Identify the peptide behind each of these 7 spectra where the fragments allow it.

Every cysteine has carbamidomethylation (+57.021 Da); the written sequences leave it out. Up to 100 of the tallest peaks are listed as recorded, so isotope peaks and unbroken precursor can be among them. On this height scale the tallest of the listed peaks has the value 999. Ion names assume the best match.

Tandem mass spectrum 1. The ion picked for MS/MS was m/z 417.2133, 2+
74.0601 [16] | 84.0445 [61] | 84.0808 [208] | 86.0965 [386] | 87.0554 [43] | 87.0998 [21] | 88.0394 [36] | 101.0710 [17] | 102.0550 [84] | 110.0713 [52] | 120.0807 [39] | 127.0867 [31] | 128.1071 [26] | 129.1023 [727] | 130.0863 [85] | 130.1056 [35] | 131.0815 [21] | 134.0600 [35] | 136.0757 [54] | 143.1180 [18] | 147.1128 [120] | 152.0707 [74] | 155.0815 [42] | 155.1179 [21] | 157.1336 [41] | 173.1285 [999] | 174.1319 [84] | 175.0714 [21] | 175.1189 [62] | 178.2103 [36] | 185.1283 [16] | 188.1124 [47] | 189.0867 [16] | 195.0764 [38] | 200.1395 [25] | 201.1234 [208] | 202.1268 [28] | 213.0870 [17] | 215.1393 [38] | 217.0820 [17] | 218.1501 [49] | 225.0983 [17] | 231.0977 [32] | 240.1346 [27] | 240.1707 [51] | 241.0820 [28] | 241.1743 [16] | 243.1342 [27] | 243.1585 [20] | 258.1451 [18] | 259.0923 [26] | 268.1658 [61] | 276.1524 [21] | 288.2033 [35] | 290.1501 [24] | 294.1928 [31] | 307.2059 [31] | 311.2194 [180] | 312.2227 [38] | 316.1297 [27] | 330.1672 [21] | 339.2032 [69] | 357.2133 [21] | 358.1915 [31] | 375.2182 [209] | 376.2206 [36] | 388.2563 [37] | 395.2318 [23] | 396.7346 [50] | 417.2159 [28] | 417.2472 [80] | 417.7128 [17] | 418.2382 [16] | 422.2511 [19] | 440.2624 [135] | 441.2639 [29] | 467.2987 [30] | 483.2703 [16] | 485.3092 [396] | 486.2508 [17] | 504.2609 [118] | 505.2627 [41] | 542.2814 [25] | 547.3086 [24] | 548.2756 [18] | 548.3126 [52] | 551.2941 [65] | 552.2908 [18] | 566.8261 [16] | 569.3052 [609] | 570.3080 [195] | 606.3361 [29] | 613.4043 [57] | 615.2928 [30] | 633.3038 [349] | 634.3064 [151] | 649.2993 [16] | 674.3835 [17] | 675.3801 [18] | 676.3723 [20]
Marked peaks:
147.1128	y1
375.2182	y3
504.2609	y4
633.3038	y5
201.1234	b2
330.1672	b3
129.1023	y1-18
130.0863	y1-17
357.2133	y3-18
358.1915	y3-17
486.2508	y4-18
615.2928	y5-18
173.1285	a2
417.2159	precursor(2+)
84.0445	E-18 immonium
84.0808	K-17 immonium
86.0965	L/I immonium
102.0550	E immonium
87.0998	L/I immonium 13C
130.1056	y1-18 13C
174.1319	a2 13C
202.1268	b2 13C
376.2206	y3 13C
417.7128	precursor(2+) 13C
505.2627	y4 13C
634.3064	y5 13C
Ranking:
#1 SLEEN[+0.9840]LK | 90%
Mods: deamidation on N5 | Elemental formula: C35H60N8O15 | Explained intensity: 52% | Cleavages seen: 4 of 6 | Precursor neutral mass: 832.412 Da

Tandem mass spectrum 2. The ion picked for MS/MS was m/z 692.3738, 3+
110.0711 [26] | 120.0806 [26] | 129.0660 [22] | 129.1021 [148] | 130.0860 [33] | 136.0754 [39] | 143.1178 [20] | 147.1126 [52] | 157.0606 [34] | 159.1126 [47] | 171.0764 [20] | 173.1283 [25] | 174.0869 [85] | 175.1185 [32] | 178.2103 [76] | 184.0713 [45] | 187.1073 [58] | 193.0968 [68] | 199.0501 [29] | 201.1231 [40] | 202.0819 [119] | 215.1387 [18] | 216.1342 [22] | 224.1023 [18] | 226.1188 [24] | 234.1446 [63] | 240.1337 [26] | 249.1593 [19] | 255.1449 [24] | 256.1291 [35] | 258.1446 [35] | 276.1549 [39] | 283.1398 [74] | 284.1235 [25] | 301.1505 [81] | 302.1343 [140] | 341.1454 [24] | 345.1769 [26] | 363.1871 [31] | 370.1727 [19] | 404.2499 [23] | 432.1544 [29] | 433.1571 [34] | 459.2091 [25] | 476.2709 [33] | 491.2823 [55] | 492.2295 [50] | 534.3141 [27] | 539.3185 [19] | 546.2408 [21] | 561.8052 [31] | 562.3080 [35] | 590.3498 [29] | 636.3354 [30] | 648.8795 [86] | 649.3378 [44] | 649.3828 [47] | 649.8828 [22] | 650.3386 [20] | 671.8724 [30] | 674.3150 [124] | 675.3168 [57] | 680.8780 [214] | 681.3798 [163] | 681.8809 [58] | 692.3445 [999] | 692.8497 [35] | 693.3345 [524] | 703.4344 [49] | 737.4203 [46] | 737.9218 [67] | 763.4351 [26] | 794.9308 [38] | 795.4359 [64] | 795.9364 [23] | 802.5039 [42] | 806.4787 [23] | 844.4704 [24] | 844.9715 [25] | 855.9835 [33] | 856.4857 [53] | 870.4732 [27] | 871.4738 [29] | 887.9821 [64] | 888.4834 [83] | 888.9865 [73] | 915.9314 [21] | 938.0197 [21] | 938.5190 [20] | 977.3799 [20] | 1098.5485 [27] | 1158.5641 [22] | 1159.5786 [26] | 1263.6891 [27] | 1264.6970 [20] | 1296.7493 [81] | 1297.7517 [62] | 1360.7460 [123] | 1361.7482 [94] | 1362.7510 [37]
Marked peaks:
147.1126	y1
276.1549	y2
404.2499	y3
491.2823	y4
590.3498	y5
703.4344	y6
802.5039	y7
539.3185	y9(2+)
1263.6891	y11
1360.7460	y12
680.8780	y12(2+)
737.4203	y13(2+)
794.9308	y14(2+)
844.4704	y15(2+)
887.9821	y16(2+)
202.0819	b2
301.1505	b3
129.1021	y1-18
130.0860	y1-17
258.1446	y2-18
1296.7493	y12-64
648.8795	y12-64(2+)
671.8724	y12-18(2+)
855.9835	y16-64(2+)
184.0713	b2-18
283.1398	b3-18
284.1235	b3-17
370.1727	b4-18
174.0869	a2
302.1343	internal SVD
345.1769	internal SKE
649.3828	y12-64(2+) 13C
649.8828	y12-64(2+) 13C2
681.3798	y12(2+) 13C
681.8809	y12(2+) 13C2
737.9218	y13(2+) 13C
795.4359	y14(2+) 13C
795.9364	y14(2+) 13C2
844.9715	y15(2+) 13C
856.4857	y16-64(2+) 13C
888.4834	y16(2+) 13C
888.9865	y16(2+) 13C2
1264.6970	y11 13C
1297.7517	y12-64 13C
1361.7482	y12 13C
1362.7510	y12 13C2
Ranking:
#1 NSVSVDLPGEM[+15.9949]KVLVSKEK | 99%
Mods: oxidation on M11 | Elemental formula: C89H155N23O31S | Explained intensity: 46% | Cleavages seen: 15 of 18 | Precursor neutral mass: 2074.100 Da

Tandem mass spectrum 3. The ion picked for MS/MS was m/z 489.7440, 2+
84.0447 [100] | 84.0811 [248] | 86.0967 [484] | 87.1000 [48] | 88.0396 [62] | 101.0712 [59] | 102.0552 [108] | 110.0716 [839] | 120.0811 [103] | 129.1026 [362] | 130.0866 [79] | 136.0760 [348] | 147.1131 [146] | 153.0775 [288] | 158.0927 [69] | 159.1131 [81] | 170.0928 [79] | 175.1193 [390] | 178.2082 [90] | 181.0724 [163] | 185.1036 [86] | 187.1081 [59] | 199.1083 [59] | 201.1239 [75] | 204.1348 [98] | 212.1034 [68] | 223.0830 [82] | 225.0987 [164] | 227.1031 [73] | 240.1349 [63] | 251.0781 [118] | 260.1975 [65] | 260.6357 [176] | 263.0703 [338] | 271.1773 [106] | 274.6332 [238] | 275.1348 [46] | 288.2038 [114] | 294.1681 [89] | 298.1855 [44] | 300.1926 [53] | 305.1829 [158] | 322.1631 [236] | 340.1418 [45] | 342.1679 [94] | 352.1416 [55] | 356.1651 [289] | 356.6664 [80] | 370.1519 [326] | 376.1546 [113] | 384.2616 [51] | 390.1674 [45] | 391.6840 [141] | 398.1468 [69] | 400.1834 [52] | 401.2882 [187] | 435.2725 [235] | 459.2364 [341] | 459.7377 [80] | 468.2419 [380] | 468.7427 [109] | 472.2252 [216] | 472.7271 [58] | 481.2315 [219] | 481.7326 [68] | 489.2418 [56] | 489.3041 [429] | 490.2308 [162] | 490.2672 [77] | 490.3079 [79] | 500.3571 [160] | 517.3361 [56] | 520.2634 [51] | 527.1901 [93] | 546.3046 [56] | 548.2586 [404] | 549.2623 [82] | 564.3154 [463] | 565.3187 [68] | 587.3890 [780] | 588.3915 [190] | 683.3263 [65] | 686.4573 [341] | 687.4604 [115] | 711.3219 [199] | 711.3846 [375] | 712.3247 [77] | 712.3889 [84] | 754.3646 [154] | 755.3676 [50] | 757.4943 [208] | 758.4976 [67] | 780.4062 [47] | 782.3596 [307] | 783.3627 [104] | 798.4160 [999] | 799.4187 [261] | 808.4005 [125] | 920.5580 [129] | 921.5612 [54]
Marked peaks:
175.1193	y1
288.2038	y2
435.2725	y3
564.3154	y4
711.3846	y5
798.4160	y6
158.0927	y1-17
271.1773	y2-17
546.3046	y4-18
780.4062	y6-18
489.2418	precursor(2+)
84.0447	E-18 immonium
86.0967	L/I immonium
102.0552	E immonium
110.0716	H immonium
120.0811	F immonium
87.1000	L/I immonium 13C
565.3187	y4 13C
712.3889	y5 13C
799.4187	y6 13C
Ranking:
#1 [+42.0106]-HSFEFLR selected as M+1 | 90%
Mods: acetylation on the N-terminus | Elemental formula: C46H64N12O12 | Explained intensity: 29% | Cleavages seen: 6 of 6 | Precursor neutral mass: 977.473 Da (M+1 peak)

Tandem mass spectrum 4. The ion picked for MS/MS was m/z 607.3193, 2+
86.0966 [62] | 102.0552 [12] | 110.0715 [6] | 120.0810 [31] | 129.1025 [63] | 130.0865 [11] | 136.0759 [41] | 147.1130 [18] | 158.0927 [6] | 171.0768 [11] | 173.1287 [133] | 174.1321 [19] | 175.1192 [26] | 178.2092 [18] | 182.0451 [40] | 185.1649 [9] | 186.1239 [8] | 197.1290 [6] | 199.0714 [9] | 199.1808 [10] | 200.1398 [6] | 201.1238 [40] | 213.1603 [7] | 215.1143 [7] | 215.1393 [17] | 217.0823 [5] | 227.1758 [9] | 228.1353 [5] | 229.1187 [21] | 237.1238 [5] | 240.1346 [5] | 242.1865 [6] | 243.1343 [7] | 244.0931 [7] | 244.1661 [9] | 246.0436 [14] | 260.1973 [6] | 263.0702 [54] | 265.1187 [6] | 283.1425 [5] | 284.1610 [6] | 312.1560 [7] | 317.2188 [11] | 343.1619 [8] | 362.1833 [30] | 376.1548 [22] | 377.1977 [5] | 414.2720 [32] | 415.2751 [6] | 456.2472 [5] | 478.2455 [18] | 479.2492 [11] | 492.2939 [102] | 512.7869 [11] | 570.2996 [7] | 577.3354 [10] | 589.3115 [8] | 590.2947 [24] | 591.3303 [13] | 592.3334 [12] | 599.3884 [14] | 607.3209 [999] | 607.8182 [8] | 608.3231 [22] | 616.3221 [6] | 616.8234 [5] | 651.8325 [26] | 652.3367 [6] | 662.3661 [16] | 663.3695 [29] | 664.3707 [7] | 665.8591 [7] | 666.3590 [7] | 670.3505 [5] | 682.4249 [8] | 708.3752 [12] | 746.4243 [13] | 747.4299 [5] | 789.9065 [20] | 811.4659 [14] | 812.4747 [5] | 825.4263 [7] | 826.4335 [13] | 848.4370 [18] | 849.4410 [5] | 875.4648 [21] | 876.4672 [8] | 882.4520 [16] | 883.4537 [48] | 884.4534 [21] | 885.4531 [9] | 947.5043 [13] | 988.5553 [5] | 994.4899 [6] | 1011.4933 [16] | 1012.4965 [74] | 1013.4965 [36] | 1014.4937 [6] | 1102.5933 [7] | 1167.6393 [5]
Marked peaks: no assignments
Ranking: no peptide assigned
Precursor neutral mass: 1212.624 Da

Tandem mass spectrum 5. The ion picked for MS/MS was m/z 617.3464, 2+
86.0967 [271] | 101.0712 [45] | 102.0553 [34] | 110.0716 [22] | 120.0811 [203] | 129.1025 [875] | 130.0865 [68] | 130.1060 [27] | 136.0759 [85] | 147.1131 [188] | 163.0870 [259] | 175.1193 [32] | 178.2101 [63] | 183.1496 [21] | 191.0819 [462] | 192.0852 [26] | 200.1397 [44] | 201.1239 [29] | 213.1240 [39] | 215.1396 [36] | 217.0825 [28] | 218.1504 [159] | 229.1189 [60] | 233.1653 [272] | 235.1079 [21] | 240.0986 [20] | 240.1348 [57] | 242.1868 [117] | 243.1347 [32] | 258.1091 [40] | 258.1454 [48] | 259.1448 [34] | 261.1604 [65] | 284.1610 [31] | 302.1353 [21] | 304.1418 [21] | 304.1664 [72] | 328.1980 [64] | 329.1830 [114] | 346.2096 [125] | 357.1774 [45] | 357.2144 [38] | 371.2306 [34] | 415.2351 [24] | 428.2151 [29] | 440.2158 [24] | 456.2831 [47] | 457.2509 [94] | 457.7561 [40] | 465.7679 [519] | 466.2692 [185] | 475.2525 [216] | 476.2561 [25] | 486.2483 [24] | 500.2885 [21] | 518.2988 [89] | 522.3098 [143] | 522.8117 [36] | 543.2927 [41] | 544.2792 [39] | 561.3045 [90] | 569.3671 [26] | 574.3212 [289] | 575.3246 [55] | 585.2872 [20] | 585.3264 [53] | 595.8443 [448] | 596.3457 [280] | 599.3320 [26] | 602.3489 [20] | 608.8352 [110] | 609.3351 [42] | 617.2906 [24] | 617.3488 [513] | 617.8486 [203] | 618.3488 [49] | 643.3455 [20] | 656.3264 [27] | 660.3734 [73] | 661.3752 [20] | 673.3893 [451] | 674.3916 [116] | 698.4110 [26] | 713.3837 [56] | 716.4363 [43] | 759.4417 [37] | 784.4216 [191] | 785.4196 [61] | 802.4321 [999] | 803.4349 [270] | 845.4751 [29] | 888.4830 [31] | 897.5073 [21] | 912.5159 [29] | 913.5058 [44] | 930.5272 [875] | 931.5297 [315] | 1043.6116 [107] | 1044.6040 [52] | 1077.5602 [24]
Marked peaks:
147.1131	y1
218.1504	y2
346.2096	y3
475.2525	y4
574.3212	y5
673.3893	y6
802.4321	y7
930.5272	y8
465.7679	y8(2+)
1043.6116	y9
522.3098	y9(2+)
129.1025	y1-18
130.0865	y1-17
200.1397	y2-18
201.1239	y2-17
328.1980	y3-18
329.1830	y3-17
784.4216	y7-18
912.5159	y8-18
913.5058	y8-17
229.1189	internal EV
240.0986	internal EQ-18
240.1348	internal KE-18
242.1868	internal IK
258.1091	internal EQ
258.1454	internal KE
357.1774	internal VEQ
357.2144	internal KEV
371.2306	internal IKE
428.2151	internal VEQA
456.2831	internal KEVV
86.0967	L/I immonium
101.0712	Q immonium
102.0553	E immonium
120.0811	F immonium
130.1060	y1-18 13C
466.2692	y8(2+) 13C
476.2561	y4 13C
522.8117	y9(2+) 13C
575.3246	y5 13C
674.3916	y6 13C
785.4196	y7-18 13C
803.4349	y7 13C
931.5297	y8 13C
1044.6040	y9 13C
Ranking:
#1 [+42.0106]-FIKEVVEQAK selected as M+1 | 90%
Mods: acetylation on the N-terminus | Elemental formula: C57H93N13O17 | Explained intensity: 64% | Cleavages seen: 9 of 9 | Precursor neutral mass: 1232.678 Da (M+1 peak)

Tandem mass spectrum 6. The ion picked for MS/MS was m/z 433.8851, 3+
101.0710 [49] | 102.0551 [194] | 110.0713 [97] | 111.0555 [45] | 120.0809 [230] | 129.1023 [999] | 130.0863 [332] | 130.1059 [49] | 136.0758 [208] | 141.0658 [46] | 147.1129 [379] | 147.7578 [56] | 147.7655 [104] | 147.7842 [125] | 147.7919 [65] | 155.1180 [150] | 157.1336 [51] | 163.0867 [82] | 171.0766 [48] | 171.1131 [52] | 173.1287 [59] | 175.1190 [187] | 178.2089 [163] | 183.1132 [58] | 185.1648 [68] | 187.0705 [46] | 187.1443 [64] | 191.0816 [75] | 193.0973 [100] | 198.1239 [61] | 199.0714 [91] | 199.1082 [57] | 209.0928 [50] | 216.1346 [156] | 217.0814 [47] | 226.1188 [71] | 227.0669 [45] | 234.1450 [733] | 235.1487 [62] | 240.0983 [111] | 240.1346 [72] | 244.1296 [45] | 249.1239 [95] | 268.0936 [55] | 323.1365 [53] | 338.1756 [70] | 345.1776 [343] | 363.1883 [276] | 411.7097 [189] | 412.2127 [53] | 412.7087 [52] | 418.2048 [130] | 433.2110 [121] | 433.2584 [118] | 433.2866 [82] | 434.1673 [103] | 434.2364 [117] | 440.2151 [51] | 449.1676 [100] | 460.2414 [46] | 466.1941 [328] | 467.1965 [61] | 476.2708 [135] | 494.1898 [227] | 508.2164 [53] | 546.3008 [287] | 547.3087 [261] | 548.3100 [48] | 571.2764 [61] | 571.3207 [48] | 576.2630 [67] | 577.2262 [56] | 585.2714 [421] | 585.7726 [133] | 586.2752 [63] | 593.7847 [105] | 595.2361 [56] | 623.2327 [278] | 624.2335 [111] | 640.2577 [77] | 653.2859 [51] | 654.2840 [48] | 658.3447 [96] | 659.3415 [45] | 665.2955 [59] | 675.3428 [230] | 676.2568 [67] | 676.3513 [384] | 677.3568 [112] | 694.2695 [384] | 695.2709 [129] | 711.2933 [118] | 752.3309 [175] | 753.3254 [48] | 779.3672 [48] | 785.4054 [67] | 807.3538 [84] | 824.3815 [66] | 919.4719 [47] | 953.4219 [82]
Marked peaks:
147.1129	y1
234.1450	y2
363.1883	y3
476.2708	y4
711.2933	b5
824.3815	b6
129.1023	y1-18
130.0863	y1-17
216.1346	y2-18
345.1776	y3-18
694.2695	b5-17
807.3538	b6-17
102.0551	E immonium
120.0809	F immonium
136.0758	Y immonium
130.1059	y1-18 13C
235.1487	y2 13C
695.2709	b5-17 13C
Ranking:
#1 [+42.0106]-DKFYN[+0.9840]ILESK | 99%
Mods: acetylation on the N-terminus and deamidation on N5 | Elemental formula: C60H90N12O20 | Explained intensity: 37% | Cleavages seen: 5 of 9 | Precursor neutral mass: 1298.633 Da

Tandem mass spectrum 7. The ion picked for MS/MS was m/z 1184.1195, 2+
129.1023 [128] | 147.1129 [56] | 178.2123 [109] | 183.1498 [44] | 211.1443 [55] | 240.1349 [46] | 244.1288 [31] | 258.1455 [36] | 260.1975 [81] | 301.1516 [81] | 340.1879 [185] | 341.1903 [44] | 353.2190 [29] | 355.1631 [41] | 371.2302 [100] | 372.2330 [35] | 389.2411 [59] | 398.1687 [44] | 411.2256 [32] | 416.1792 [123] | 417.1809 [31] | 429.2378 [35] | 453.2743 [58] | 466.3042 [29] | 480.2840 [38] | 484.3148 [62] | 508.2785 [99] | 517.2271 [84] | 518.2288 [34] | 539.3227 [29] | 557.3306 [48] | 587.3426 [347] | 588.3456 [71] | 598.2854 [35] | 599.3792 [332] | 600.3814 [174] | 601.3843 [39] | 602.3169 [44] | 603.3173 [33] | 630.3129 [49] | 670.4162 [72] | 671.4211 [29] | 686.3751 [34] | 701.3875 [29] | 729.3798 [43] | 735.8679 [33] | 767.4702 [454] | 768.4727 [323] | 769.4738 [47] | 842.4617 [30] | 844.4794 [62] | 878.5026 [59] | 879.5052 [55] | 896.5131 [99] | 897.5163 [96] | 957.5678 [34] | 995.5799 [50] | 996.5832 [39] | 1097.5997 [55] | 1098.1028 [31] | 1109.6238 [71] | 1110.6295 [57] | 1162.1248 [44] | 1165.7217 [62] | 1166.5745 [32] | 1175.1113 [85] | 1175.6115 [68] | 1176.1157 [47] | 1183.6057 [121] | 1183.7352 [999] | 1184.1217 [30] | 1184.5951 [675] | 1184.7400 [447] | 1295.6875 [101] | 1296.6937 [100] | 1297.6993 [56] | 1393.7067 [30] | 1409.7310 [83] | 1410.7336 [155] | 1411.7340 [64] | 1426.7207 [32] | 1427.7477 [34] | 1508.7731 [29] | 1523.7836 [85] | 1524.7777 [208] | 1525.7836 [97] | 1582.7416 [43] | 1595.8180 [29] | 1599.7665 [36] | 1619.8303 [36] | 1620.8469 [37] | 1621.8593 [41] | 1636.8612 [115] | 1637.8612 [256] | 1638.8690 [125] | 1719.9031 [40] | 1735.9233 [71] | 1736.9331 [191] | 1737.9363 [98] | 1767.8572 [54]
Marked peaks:
147.1129	y1
260.1975	y2
389.2411	y3
599.3792	y5
670.4162	y6
767.4702	y7
896.5131	y8
995.5799	y9
1109.6238	y10
1295.6875	y12
1410.7336	y13
1524.7777	y14
1637.8612	y15
1736.9331	y16
1097.5997	y20(2+)
129.1023	y1-18
371.2302	y3-18
484.3148	y4-18
878.5026	y8-18
1393.7067	y13-17
1619.8303	y15-18
1719.9031	y16-17
183.1498	internal PI-28
211.1443	internal PI
244.1288	internal KD
340.1879	internal PIE
411.2256	internal APIE
429.2378	internal DTIV
453.2743	internal PIEI
508.2785	internal PAPIE
341.1903	internal PIE 13C
372.2330	y3-18 13C
600.3814	y5 13C
601.3843	y5 13C2
671.4211	y6 13C
768.4727	y7 13C
769.4738	y7 13C2
879.5052	y8-18 13C
897.5163	y8 13C
996.5832	y9 13C
1098.1028	y20(2+) 13C
1110.6295	y10 13C
1296.6937	y12 13C
1297.6993	y12 13C2
1411.7340	y13 13C
1525.7836	y14 13C
1620.8469	y15-18 13C
1621.8593	y15-18 13C2
1638.8690	y15 13C
1737.9363	y16 13C
Ranking:
#1 [+42.0106]-EKDTIVLNN[+0.9840]GENVEPAPIEIK selected as M+2 | 40%
#2 [+42.0106]-EKDTIVLNNGENVEPAPIEIK selected as M+3 | 30%
#3 [+42.0106]-EKDTIVLN[+0.9840]NGENVEPAPIEIK selected as M+2 | 20%
The 1 Da shift has two readings: isotope or deamidation.
Precursor neutral mass: 2366.224 Da (M+2 peak)

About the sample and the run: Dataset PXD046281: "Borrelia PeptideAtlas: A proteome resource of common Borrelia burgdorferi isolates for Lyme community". The sample under study is from Borreliella burgdorferi. Cultured spirochetes; membrane proteins enriched by surface biotinylation, total proteome fractionated by high pH reversed-phase chromatography; tryptic digests analysed by LC-MS/MS (Q Exactive and other instruments).